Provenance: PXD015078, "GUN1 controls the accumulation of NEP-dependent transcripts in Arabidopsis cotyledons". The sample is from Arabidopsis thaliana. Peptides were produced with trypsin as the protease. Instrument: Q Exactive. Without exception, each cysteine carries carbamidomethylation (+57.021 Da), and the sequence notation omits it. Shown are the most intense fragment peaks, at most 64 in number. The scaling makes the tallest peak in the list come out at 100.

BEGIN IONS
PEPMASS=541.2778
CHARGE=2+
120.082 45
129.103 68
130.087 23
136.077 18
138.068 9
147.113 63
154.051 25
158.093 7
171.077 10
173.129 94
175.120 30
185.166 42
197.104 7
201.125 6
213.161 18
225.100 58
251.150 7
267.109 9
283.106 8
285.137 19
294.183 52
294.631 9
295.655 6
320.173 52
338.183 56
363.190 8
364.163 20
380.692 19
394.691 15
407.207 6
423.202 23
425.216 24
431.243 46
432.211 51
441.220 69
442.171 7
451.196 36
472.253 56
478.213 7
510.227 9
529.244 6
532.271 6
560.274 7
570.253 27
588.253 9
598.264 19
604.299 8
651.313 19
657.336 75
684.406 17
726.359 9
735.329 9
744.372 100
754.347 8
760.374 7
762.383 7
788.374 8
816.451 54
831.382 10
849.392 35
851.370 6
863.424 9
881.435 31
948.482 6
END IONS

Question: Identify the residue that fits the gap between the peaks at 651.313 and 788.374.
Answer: Taking the difference yields 137.061, in agreement with histidine (H), residue mass 137.059.

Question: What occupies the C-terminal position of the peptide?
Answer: Lysine, i.e. K.

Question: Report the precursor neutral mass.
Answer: 1080.541 Da, i.e. (m/z − 1.00728) × 2.

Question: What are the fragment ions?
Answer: 147.113 -> y1 +K, 294.183 -> y2 +F, 431.243 -> y3 +H, 657.336 -> y5 +PE, 744.372 -> y6 +S, 881.435 -> y7 +H, 441.220 -> y7^2, 201.125 -> b2 +SL, 338.183 -> b3 +H, 425.216 -> b4 +S, 651.313 -> b6 +PE, 788.374 -> b7 +H, 394.691 -> b7^2, 129.103 -> y1-18, 130.087 -> y1-17, 726.359 -> y6-18, 863.424 -> y7-18, 432.211 -> y7-18^2, 320.173 -> b3-18, 407.207 -> b4-18, 173.129 -> a2, 760.374 -> a7, 532.271 -> p-18^2, 197.104 -> int. HS-28, 225.100 -> int. HS, 251.150 -> int. LH, 267.109 -> int. EH, 285.137 -> int. HF, 364.163 -> int. PEH, 451.196 -> int. HSPE, 120.082 -> immonium F

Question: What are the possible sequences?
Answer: SLHSPEHFK
Chance of being right: 99%

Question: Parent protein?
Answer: Flavonol 7-O-rhamnosyltransferase (UGT89C1, Q9LNE6), residues 56 to 64 (other genes whose proteins hold it: 3).

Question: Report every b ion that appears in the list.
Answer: b2, b3, b4, b6 and b7.

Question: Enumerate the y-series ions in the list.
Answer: y1, y2, y3, y5, y6 and y7.

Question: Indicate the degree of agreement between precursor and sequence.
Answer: We calculate m/z 541.2749, so the error is +5.4 ppm.